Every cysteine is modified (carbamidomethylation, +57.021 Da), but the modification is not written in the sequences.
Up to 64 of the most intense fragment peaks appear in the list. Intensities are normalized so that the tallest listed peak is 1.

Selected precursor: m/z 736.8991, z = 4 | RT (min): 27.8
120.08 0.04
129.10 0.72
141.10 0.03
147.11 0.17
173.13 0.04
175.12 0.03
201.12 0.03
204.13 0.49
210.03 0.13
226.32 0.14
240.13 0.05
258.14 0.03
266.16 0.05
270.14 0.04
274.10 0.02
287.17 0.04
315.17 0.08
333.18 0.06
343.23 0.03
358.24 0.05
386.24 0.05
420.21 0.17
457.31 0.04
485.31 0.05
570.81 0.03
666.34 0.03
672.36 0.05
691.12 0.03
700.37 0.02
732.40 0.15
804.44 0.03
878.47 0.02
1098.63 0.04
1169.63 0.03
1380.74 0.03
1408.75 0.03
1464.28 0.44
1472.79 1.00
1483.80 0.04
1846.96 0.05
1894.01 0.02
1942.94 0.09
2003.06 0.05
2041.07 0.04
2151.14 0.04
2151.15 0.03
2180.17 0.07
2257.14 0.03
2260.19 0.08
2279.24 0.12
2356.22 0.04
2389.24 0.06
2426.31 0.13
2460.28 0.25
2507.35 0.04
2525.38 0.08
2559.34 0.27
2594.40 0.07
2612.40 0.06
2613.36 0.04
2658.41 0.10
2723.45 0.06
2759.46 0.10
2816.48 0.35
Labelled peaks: 147.11 y1, 204.13 y2, 333.18 y3, 420.21 y4, 666.34 y6, 1169.63 y11, 1483.80 y14, 1846.96 y17, 2003.06 y18, 2260.19 y20, 2389.24 y21, 2460.28 y22, 2559.34 y23, 2658.41 y24, 2759.46 y25, 2816.48 y26, 1408.75 y26 2+, 287.17 b3, 386.24 b4, 485.31 b5, 1098.63 b10, 2180.17 b20, 2279.24 b21, 2426.31 b22, 2525.38 b23, 2612.40 b24, 129.10 y1-H2O, 315.17 y3-H2O, 270.14 b3-NH3, 2507.35 b23-H2O, 2594.40 b24-H2O, 2723.45 b25-H2O, 358.24 a4, 457.31 a5, 732.40 p-H2O 4+, 1472.79 p 2+, 173.13 int. TV-CO, 201.12 int. TV, 240.13 int. EK-H2O, 258.14 int. EK, 274.10 int. SEG, 120.08 Imm-F
Rank 1: KGTVVAEKERPHEGTRPVHAVFVSEGK
Estimated confidence: 99%
Runners-up: none
Modifications: none | Chemical formula: C129H210N40O39 | Monoisotopic mass: 2943.5679 Da | Precursor mass error: -0.2 ppm | Matched intensity: 79% | Bond coverage: 18 of 26 | Organism: Rattus norvegicus | Neutral mass: 2943.567 Da | Residues whose order the peaks leave open: K8-E9, P11-E13, G14-R16, P17-A20

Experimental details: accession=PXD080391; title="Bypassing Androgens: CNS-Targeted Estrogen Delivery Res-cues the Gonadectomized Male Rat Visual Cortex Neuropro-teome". The sample was taken from Rattus norvegicus. enzyme=trypsin. Instrument = Orbitrap Exploris 480.